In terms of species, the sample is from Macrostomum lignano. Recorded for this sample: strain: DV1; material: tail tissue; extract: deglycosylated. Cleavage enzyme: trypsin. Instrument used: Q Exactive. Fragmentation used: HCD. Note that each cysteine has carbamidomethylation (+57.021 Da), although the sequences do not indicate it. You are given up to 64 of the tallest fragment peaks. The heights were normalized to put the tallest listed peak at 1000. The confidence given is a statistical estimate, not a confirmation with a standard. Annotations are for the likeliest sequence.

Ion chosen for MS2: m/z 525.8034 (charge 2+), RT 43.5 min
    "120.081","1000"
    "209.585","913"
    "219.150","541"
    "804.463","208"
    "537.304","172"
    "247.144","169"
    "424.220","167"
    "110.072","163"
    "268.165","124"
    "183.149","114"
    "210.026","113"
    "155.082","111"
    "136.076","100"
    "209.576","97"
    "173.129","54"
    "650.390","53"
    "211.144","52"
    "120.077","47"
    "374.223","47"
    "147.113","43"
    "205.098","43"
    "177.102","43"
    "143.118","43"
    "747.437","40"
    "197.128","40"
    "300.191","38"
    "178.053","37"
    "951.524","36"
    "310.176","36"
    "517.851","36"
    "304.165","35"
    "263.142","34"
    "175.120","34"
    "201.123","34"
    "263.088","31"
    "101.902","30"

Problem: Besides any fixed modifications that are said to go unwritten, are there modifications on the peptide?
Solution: The answer is no.

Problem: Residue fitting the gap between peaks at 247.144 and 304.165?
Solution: A residue mass of 57.021, that of glycine (G), matches the observed gap of 57.021.

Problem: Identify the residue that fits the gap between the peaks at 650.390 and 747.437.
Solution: The match is proline (P): gap 97.047, residue mass 97.053.

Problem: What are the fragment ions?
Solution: 120.081 -> imm. F, 136.076 -> imm. Y, 147.113 -> y1+, 155.082 -> GP internal, 177.102 -> FG-CO internal, 183.149 -> PL-CO internal, 205.098 -> FG internal, 211.144 -> PL internal, 219.150 -> a2+, 247.144 -> b2+, 268.165 -> GPL internal, 304.165 -> b3+, 310.176 -> y2+, 374.223 -> y6++, 424.220 -> y3+, 537.304 -> y4+, 650.390 -> y5+, 747.437 -> y6+, 804.463 -> y7+, 951.524 -> y8+

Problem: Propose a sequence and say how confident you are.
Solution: VFGPLINYK
Confidence in the match: high, 99%
Lower-ranked matches: none

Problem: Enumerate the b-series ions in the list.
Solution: b2 and b3.

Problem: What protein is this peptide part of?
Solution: Calmodulin (A0A1I8HBK1), residues 193 to 201; number of other genes with the same peptide: 3.

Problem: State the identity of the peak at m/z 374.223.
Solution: Identity of m/z 374.223: y6++ - the last 6 residues (PLINYK), charge 2+.